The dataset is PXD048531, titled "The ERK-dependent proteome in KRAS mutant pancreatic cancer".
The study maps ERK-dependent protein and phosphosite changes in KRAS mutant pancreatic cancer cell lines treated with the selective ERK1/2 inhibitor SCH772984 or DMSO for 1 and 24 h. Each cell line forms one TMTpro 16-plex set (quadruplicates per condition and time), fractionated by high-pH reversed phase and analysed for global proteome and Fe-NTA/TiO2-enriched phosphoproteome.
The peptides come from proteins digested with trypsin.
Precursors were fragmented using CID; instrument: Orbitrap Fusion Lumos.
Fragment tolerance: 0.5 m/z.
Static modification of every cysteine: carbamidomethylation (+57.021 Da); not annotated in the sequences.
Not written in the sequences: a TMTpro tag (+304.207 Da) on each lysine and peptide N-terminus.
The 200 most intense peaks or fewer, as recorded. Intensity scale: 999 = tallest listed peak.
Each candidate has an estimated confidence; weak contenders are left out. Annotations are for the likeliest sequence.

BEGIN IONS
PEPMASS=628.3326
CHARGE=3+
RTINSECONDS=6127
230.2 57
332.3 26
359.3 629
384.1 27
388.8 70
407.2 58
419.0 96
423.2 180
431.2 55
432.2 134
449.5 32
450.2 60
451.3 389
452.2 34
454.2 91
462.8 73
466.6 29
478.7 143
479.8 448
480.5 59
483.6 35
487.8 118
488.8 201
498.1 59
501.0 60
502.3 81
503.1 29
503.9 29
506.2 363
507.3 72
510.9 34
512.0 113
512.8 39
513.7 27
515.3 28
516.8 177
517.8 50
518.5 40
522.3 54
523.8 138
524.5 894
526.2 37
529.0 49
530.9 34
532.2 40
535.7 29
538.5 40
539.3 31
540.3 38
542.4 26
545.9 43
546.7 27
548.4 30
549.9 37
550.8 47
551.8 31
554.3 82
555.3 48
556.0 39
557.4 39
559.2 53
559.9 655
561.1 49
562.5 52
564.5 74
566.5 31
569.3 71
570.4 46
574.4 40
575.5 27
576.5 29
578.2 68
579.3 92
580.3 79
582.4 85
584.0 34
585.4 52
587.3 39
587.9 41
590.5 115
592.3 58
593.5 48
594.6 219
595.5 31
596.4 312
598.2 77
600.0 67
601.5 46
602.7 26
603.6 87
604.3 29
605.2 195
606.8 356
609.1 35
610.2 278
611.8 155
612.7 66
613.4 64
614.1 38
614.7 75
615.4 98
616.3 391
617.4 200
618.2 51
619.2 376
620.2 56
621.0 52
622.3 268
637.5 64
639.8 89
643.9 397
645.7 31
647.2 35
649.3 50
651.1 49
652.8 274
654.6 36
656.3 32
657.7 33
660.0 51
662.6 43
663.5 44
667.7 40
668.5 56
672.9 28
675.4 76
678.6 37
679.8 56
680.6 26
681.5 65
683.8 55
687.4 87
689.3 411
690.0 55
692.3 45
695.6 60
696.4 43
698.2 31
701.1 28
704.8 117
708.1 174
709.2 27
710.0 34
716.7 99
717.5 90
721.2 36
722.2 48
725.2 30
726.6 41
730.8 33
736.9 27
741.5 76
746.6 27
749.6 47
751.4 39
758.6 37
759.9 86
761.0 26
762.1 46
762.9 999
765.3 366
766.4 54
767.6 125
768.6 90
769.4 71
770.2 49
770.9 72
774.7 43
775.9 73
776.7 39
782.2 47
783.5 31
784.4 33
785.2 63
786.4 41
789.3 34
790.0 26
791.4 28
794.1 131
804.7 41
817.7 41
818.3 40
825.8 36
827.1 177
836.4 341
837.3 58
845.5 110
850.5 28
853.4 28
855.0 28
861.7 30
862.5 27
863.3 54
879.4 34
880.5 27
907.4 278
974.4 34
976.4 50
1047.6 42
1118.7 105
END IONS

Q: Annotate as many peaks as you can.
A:
359.3 y(3)
506.2 y(4)
605.2 y(5)
765.3 y(6)
836.4 y(7)
907.4 y(8)
454.2 y(8)²⁺
554.3 y(10)²⁺
1047.6 b(7)
524.5 b(7)²⁺
1118.7 b(8)
559.9 b(8)²⁺
639.8 b(9)²⁺
689.3 b(10)²⁺
762.9 b(11)²⁺
845.5 b(5)-H2O
507.3 y(4) isotope
766.4 y(6) isotope
837.3 y(7) isotope

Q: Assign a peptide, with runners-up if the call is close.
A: {"NPFLSLAACVM(+15.99)PSR": "99%"}

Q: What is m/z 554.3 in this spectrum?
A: The identity of the m/z 554.3 peak is y(10)²⁺: the last 10 residues (SLAACVMPSR), charge 2+.

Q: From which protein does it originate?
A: Stalled ribosome sensor GCN1 (GCN1, Q92616), residues 899 to 912.